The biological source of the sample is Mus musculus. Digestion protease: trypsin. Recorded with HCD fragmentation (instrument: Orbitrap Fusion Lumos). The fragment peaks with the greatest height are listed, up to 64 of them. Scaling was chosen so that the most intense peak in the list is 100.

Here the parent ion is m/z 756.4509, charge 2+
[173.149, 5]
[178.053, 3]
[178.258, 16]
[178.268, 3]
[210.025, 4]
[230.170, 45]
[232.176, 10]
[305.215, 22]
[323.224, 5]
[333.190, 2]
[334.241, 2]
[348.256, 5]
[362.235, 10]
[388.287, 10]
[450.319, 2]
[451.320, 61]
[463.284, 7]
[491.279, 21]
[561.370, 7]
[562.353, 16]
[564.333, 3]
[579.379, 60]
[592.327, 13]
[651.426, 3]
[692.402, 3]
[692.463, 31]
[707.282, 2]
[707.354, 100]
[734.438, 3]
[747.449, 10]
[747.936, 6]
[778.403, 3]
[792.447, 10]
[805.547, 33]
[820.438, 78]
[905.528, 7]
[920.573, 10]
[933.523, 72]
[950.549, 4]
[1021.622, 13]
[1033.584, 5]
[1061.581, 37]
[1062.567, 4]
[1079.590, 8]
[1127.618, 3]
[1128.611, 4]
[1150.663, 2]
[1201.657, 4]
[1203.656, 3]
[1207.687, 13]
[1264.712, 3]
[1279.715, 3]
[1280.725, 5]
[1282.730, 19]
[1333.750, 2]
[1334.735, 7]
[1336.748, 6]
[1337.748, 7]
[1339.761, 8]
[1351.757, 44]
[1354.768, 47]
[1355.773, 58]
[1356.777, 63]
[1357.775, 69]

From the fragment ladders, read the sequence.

Since the precursor at m/z 756.4509 has charge 2+, its neutral mass is 1510.887 Da.

y series, read from the C-terminus, starting from water plus a proton (19.018):
y1 451.320: +432.302 = K(+304.21)
y2 579.379: +128.059 = Q
y3 692.463: +113.084 = L/I
y4 805.547: +113.084 = L/I
y5 920.573: +115.026 = D
y6 1021.622: +101.049 = T
y7 1150.663: +129.041 = E
From: last y ion; to: whole peptide (MH+); difference: 361.23 = G with the terminal +304.21

b ladder, starting at 1.007 for a proton, read from the N-terminus:
b1 362.235: +361.228 = G with the terminal +304.21
b2 491.279: +129.044 = E
b3 592.327: +101.048 = T
b4 707.354: +115.027 = D
b5 820.438: +113.084 = L/I
b6 933.523: +113.085 = L/I
b7 1061.581: +128.058 = Q
Final b -> MH+ less water: 432.30 = K(+304.21)

The peptide in the match is (tmtpro)-GETDLIQK(tmtpro), at 1510.885 Da by calculation. Note that the steps do not separate L from I.

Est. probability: 0.99
Labelled peaks: y1 +K(tmtpro) 451.320 | y2 +Q 579.379 | y3 +I 692.463 | y4 +L 805.547 | y5 +D 920.573 | y6 +T 1021.622 | y7 +E 1150.663 | b1 +(tmtpro)-G 362.235 | b2 +E 491.279 | b3 +T 592.327 | b4 +D 707.354 | b5 +L 820.438 | b6 +I 933.523 | b7 +Q 1061.581 | y2-H2O 561.370 | y2-NH3 562.353 | a1 334.241 | a2 463.284 | a3 564.333 | a5 792.447 | a6 905.528 | a7 1033.584 | parent-H2O^2+ 747.449 | parent-NH3^2+ 747.936 | whole tag 305.215